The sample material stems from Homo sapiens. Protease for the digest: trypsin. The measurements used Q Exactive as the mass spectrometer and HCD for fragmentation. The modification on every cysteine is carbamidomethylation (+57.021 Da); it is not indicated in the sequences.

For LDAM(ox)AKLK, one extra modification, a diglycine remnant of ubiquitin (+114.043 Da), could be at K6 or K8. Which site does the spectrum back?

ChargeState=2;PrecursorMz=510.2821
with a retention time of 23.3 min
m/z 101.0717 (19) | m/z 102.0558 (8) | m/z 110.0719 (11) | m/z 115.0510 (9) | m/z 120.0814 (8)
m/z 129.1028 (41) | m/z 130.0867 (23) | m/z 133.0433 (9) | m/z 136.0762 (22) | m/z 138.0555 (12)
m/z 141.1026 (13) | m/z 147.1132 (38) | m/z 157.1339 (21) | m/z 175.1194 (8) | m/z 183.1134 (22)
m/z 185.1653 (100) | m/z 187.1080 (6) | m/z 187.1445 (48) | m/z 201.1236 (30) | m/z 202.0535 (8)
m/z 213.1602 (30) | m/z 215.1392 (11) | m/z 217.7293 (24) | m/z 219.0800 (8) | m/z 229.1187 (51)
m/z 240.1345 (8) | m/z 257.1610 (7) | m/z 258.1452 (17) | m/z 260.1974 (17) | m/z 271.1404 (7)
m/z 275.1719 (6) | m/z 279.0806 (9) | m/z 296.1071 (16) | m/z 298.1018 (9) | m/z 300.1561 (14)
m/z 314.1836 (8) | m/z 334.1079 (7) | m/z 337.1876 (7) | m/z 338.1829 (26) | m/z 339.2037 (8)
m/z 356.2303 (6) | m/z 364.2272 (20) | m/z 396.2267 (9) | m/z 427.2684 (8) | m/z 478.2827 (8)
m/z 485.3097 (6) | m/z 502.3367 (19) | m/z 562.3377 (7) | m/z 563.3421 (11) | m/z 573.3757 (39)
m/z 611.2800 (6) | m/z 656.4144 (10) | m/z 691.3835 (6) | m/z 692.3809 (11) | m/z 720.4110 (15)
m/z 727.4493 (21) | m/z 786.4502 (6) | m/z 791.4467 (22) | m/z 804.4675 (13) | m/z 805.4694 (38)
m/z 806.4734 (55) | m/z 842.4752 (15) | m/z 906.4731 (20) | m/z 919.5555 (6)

So it is K6: LDAM(ox)AK(gg)LK. ion(s): y1 at 147.1132 and y2 at 260.1974 | fits: K6 | does not fit: K8.

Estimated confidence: 99%
Ion assignments: b2 at 229.1187, y1-H2O at 129.1028, y4 at 573.3757, y1 at 147.1132, a2 at 201.1236, y1-NH3 at 130.0867, y6 at 791.4467, y6-CH4SO at 727.4493, y7 at 906.4731, y6-CH4SO 2+ at 364.2272, y3 at 502.3367, y2 at 260.1974, y5 at 720.4110, y7-CH4SO at 842.4752, b3 at 300.1561, y5-CH4SO at 656.4144, y6 2+ at 396.2267, AK(gg)L internal at 427.2684, parent-CH4SO 2+ at 478.2827, DAM(ox) internal at 334.1079, y3-NH3 at 485.3097